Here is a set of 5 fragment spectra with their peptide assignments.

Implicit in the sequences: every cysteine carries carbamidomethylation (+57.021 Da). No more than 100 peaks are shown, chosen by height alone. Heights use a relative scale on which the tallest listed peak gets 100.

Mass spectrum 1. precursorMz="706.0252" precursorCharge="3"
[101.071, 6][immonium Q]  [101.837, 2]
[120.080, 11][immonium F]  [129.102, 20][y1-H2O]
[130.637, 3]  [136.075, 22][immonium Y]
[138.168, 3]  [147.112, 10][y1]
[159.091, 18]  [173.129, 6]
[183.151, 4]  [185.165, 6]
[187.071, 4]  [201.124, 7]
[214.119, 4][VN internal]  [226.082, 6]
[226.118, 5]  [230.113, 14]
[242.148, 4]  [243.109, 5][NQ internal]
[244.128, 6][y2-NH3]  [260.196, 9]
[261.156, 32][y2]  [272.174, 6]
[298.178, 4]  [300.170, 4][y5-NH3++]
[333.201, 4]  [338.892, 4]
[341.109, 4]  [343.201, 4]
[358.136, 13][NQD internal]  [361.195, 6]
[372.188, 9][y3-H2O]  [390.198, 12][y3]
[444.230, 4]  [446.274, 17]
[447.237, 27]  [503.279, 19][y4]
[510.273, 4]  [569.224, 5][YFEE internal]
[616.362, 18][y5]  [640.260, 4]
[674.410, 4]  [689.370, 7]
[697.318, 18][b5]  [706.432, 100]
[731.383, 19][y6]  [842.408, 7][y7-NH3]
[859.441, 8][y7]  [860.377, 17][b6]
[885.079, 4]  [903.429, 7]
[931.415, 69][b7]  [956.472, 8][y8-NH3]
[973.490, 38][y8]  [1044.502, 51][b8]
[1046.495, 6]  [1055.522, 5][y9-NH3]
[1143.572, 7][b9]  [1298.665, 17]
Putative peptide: KYFEEYALVNQDILENK
ID confidence: confident
PTMs: none
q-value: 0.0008
Precursor neutral mass: 2115.054 Da
Order not fixed by the main ion series: K1-E5

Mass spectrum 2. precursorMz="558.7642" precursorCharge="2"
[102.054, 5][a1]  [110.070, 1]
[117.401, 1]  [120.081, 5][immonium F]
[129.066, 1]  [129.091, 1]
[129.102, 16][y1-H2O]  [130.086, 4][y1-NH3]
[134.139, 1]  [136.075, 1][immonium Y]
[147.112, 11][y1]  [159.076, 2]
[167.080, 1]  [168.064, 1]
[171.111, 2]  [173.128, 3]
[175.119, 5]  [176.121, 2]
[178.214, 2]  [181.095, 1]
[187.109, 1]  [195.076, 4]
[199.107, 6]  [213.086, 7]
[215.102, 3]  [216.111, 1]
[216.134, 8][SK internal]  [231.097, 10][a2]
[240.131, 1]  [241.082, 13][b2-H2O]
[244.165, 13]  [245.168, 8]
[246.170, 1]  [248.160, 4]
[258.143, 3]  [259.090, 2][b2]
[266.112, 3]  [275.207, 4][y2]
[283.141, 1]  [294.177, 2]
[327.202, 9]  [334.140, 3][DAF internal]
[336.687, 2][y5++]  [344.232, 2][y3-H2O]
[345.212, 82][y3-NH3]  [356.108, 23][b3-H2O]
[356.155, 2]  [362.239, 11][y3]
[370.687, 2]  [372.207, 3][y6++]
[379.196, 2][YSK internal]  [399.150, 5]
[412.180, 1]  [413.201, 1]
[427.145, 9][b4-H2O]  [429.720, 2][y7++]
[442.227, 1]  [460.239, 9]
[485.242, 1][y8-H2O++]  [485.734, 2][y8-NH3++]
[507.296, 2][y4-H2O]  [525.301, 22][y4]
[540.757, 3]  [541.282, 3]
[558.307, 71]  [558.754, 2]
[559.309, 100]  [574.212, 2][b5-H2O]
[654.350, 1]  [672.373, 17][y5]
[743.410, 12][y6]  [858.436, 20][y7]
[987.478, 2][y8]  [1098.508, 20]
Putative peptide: EEDAFYSKK
ID confidence: confident
PTMs: none
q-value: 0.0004
Precursor neutral mass: 1115.514 Da
Order not fixed by the main ion series: none

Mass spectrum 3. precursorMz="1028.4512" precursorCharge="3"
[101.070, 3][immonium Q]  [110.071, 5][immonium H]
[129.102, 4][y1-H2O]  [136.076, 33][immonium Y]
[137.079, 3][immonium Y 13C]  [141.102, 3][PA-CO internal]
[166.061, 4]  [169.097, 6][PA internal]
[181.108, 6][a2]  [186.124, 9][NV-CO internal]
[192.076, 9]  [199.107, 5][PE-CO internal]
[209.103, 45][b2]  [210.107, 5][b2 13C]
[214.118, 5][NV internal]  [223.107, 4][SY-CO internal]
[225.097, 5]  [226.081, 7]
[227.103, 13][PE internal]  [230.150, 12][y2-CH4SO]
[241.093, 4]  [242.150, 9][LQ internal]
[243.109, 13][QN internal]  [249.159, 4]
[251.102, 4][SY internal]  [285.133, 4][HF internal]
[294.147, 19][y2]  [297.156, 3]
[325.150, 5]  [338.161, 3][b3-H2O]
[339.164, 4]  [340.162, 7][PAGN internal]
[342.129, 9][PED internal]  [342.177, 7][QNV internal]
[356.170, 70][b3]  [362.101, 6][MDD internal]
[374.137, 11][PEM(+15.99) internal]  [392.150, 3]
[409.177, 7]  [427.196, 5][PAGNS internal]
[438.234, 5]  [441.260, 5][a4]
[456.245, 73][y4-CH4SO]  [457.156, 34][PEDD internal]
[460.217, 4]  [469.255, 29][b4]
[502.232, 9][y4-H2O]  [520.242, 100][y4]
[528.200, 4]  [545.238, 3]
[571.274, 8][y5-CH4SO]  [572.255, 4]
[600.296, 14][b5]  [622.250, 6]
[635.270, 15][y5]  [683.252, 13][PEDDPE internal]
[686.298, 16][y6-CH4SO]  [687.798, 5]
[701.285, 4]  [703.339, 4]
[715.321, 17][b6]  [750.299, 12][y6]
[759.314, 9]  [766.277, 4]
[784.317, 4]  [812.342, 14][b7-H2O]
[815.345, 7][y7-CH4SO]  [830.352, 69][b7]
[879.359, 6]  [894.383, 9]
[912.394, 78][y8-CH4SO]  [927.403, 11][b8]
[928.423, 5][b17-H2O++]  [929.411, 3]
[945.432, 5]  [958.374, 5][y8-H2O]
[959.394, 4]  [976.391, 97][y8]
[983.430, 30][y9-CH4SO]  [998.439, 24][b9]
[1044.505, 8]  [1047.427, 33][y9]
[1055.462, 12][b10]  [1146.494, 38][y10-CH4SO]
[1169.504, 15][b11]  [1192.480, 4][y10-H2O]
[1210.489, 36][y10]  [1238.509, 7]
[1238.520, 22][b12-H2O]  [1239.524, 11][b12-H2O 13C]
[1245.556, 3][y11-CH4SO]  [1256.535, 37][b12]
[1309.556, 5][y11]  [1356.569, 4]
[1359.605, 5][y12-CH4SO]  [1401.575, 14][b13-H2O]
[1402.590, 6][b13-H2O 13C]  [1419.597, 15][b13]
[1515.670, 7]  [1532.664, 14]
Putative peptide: AHFIMDDPAGNSYLQNVYAPEDDPEM(+15.99)K
ID confidence: confident
PTMs: oxidation on M26
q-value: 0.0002
Precursor neutral mass: 3082.332 Da
Order not fixed by the main ion series: A1-H2, L14-N16, P20-E21, P24-E25, M26-K27

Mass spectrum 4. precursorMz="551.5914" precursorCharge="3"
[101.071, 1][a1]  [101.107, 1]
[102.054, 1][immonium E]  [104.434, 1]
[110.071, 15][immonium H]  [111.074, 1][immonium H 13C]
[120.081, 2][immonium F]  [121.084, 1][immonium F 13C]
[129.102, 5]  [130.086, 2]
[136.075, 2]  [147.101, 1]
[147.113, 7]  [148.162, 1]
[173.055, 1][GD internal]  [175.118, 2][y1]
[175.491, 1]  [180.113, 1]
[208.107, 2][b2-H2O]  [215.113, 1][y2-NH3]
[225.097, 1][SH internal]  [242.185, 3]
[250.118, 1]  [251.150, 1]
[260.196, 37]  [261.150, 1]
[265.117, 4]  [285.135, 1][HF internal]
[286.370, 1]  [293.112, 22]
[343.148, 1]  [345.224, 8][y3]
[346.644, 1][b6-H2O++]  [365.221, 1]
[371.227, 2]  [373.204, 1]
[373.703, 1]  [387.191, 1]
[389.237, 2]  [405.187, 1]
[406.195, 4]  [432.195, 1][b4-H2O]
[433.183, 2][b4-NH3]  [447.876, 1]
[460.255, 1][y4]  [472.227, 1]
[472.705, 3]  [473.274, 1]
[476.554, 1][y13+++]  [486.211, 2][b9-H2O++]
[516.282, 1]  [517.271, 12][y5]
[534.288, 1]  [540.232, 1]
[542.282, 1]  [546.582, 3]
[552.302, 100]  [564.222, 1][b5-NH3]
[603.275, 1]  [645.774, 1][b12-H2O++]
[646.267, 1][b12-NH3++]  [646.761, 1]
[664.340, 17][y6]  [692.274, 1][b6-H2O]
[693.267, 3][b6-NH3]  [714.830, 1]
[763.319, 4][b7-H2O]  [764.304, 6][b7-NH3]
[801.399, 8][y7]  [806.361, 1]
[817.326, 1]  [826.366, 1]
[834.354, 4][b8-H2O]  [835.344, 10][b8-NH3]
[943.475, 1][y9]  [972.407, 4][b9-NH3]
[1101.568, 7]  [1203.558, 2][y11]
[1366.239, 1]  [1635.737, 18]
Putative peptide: QPSHMEAAHFGDLGR
ID confidence: confident
PTMs: none
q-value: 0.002
Precursor neutral mass: 1651.752 Da
Order not fixed by the main ion series: Q1-P2, S3-H4, M5-E6, L13-G14

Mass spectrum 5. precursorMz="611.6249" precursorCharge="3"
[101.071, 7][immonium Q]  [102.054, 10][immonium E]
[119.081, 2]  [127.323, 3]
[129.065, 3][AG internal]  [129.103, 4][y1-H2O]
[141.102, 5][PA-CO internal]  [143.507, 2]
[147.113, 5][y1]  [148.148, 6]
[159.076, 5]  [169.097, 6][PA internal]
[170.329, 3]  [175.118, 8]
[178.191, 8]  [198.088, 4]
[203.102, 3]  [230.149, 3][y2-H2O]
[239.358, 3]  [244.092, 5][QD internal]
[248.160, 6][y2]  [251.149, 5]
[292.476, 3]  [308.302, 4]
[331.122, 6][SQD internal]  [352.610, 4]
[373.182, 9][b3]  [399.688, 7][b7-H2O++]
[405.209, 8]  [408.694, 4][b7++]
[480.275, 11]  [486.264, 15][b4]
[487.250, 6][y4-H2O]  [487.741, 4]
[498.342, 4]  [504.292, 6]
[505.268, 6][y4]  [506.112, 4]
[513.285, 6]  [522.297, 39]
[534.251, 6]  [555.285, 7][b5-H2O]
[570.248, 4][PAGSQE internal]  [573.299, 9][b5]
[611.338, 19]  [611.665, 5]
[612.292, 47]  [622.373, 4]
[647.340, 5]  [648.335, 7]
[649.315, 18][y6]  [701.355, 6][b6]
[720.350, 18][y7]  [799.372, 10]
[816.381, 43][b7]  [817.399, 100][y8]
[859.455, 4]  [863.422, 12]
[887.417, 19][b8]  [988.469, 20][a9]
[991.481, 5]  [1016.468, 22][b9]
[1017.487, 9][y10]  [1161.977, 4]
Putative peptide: RSELSQDAEPAGSQETK
ID confidence: confident
PTMs: none
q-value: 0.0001
Precursor neutral mass: 1831.853 Da
Order not fixed by the main ion series: R1-E3, G12-S13, Q14-E15

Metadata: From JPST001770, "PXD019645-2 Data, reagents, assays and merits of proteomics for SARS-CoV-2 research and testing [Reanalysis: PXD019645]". Proteins were proteolysed with trypsin. MS used: Orbitrap Fusion Lumos.